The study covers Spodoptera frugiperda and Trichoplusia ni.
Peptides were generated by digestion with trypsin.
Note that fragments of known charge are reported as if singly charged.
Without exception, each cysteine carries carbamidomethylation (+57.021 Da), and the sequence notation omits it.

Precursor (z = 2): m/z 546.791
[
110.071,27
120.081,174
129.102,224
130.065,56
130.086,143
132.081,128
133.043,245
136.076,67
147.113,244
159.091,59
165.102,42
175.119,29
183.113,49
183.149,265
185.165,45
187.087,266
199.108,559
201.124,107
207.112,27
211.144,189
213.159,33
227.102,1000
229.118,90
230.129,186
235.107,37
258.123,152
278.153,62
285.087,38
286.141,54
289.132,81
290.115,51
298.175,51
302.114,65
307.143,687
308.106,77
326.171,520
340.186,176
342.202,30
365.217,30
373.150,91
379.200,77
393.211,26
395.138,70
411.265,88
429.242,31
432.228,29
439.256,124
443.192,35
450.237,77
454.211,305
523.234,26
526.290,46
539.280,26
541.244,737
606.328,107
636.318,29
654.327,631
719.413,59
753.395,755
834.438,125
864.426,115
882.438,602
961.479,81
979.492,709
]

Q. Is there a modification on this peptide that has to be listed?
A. No modification to report.

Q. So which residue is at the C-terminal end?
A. Lysine, symbol K.

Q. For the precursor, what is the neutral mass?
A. Take the m/z, subtract 1.00728, multiply what remains by 2, and you get 1091.567 Da.

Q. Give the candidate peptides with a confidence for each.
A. LPEVISFCK (prob. 99%)

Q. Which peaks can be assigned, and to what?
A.
120.081,immonium F
129.102,y1-H2O
130.086,y1-NH3
133.043,immonium C(cam)
147.113,y1
183.113,internal IS-H2O
183.149,a2
185.165,internal VI-CO
199.108,internal PE-CO
201.124,internal IS
207.112,internal SF-CO
211.144,b2
213.159,internal VI
227.102,internal PE
229.118,internal EV
235.107,internal SF
289.132,y2-H2O
290.115,y2-NH3
307.143,y2
308.106,internal FC
326.171,internal PEV
340.186,b3
342.202,internal EVI
395.138,internal SFC
439.256,b4
454.211,y3
523.234,y4-H2O
526.290,internal PEVIS
541.244,y4
636.318,y5-H2O
654.327,y5
753.395,y6
864.426,y7-H2O
882.438,y7
961.479,y8-H2O
979.492,y8

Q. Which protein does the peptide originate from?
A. E3 ubiquitin-protein ligase listerin (LOC126912747, A0A9R0EBW1, Spodoptera frugiperda), residues 180 to 188; it is shared, with other genes numbering 2.